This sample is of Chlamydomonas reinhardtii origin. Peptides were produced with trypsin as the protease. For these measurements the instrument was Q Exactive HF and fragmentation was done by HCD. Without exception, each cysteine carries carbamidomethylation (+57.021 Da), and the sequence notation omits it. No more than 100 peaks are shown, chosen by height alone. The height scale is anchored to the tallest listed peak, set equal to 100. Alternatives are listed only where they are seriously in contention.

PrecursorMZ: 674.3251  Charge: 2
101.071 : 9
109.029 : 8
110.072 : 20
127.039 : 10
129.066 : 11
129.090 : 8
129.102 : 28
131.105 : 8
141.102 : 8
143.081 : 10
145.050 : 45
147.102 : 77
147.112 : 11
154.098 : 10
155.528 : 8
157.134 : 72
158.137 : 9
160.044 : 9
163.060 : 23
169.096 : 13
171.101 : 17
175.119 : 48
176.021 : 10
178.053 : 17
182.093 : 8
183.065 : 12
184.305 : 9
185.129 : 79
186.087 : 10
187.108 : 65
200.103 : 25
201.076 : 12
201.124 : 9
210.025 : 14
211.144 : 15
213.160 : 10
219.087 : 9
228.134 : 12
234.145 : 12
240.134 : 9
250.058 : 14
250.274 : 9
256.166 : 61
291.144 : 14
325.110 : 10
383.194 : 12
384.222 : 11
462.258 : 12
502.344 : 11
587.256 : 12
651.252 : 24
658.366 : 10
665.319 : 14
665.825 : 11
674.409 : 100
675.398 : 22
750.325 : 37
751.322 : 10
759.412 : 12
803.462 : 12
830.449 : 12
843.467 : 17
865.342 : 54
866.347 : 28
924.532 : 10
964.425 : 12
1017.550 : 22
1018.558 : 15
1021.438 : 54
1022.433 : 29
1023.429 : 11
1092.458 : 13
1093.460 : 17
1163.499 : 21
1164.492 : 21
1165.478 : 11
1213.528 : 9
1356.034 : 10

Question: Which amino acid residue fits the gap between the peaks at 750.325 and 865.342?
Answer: Taking the difference yields 115.017, in agreement with aspartate (D), residue mass 115.027.

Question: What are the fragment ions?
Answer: 157.13 -> a2, 158.14 -> a2 iso1, 175.12 -> y1, 185.13 -> b2, 200.10 -> int. AAG, 228.13 -> int. AGV, 256.17 -> b3, 384.22 -> b5, 651.25 -> y5, 665.32 -> precursor-H2O 2+, 665.83 -> precursor-H2O 2+ iso1, 750.33 -> y6, 751.32 -> y6 iso1, 865.34 -> y7, 866.35 -> y7 iso1, 964.43 -> y8, 1021.44 -> y9, 1022.43 -> y9 iso1, 1023.43 -> y9 iso2, 1092.46 -> y10, 1093.46 -> y10 iso1, 1163.50 -> y11

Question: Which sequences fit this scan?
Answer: ALAAGVDVNSCDR
Estimated confidence: 0.90

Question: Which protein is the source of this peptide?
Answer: Heterokaryon incompatibility domain-containing protein (CHLRE_05g245500v5, A0A2K3DS71), residues 1247 to 1259.

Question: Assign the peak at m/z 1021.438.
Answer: m/z 1021.438 = y9; the last 9 residues (GVDVNSCDR), charge 1+.